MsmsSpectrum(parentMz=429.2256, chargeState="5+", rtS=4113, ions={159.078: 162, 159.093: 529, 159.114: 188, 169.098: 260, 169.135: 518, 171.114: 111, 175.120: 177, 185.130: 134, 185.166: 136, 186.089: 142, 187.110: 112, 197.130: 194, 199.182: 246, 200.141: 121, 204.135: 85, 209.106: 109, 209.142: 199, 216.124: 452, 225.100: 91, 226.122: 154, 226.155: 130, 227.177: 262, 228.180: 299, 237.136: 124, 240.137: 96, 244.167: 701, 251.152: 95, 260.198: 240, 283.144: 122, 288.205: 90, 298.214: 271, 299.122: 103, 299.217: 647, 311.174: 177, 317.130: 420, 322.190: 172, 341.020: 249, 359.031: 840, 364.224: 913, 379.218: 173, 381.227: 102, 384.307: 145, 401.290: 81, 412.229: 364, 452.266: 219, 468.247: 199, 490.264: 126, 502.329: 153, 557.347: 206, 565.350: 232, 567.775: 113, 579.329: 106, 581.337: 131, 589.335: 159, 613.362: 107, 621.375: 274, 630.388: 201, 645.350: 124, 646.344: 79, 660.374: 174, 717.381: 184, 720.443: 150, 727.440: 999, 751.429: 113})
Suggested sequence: VSAPVNLYHSHDAWLAHPK [0.90]
Mods: none | Formula: C99H144N28O26 | Intensity explained: 18% | Bonds covered: 6 of 18 | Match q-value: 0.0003 | Protein's organism: Bombyx mori | Precursor neutral mass: 2141.092 Da
Labelled peaks:
imm(W) 159.093
a2 159.114
b2-18 169.098
b2 187.110
y2-18 226.155
b3-18 240.137
y2 244.167
y3 381.227
y4 452.266
y5 565.350
y6 751.429

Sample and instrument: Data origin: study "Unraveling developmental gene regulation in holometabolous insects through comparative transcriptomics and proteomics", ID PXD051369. Sample organism: Bombyx mori. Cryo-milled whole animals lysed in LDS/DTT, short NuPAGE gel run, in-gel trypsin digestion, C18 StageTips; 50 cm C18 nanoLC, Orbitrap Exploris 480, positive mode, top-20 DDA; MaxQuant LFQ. Sample details: material: whole animal; time: egg, freshly laid (white); stage: egg. Enzymatic digestion was performed using trypsin. Mass spectrometer Orbitrap Exploris 480, fragmentation HCD.